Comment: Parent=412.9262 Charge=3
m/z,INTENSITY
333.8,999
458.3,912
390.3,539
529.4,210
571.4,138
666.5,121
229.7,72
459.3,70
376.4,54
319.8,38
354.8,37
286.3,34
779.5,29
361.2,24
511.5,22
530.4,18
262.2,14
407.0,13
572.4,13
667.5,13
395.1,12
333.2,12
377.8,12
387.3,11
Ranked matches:
* (tmt)-VSIHLPVSR (confidence 99%)
Mods: a TMT 6/10/11-plex tag on the N-terminus
Precursor mass error: +1.2 ppm
Matched intensity: 96%
Species: Homo sapiens
Measured neutral mass: 1235.757 Da
Residues the ladder does not order: V1-I3, S8-R9
Peaks accounted for: 262.2: y2, 361.2: y3, 458.3: y4, 229.7: y4 2+, 571.4: y5, 286.3: y5 2+, 354.8: y6 2+, 529.4: b3, 666.5: b4, 333.8: b4 2+, 779.5: b5, 390.3: b5 2+, 511.5: b3-H2O, 459.3: y4 iso1, 530.4: b3 iso1, 572.4: y5 iso1, 667.5: b4 iso1

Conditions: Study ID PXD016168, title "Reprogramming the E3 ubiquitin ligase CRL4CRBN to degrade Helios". The sample was prepared from Homo sapiens. Conditions of this sample: run type: fraction series; strain: Jurkat; material: cells; health: T-cell acute lymphoblastic leukemia cell line; time: 4 hours; tmt channels: vehicle (DMSO) x3, ALV1 1 µM, ALV2 1 µM; fraction: 17. Enzyme: trypsin. Precursors were fragmented using CID; instrument: Orbitrap Fusion Lumos. Fragment masses are of low resolution, good to about 0.5 m/z.